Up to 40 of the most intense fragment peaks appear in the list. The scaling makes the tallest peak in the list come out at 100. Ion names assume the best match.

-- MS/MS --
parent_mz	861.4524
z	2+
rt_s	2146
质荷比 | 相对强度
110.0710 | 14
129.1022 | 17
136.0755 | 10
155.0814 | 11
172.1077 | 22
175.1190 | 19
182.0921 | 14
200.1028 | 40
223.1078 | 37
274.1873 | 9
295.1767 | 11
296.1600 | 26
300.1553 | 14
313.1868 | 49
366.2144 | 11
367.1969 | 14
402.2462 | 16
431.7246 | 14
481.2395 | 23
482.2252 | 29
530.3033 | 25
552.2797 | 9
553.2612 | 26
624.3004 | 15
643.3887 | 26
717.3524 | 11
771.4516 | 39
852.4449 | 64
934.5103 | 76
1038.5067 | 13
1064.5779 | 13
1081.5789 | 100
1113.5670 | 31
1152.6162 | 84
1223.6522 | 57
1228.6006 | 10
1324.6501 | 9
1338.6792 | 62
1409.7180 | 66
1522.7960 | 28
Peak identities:
136.0755  imm(Y)
172.1077  a2
175.1190  y1
182.0921  b2-H2O
200.1028  b2
274.1873  y2
295.1767  b3-H2O
296.1600  b3-NH3
300.1553  internal LAD
313.1868  b3
366.2144  b4-H2O
367.1969  b4-NH3
402.2462  y3
481.2395  b5-H2O
482.2252  b5-NH3
530.3033  y4
552.2797  b6-H2O
553.2612  b6-NH3
624.3004  b7-NH3
643.3887  y5
771.4516  y6
852.4449  prec-H2O++
934.5103  y7
1081.5789  y8
1152.6162  y9
1223.6522  y10
1338.6792  y11
1409.7180  y12
1522.7960  y13
Sequences that fit:
1. QALADAAFYQLQQVR - 0.99
Formula: C77H120N22O23
Precursor error: +0.3 ppm
Explained intensity: 84%
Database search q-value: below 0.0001

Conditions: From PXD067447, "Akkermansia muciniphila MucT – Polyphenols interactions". organism=Akkermansia muciniphila ATCC BAA-835. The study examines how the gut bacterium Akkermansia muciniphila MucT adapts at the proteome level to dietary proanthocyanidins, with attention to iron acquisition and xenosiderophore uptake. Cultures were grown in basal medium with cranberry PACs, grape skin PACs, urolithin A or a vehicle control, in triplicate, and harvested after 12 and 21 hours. Experimental condition: strain: MucT (ATCC BAA-835); material: cells; medium: basal medium; treatment: vehicle control; time: 12 h. Protease for the digest: trypsin. Spectra from Orbitrap Exploris 480, fragmentation method HCD.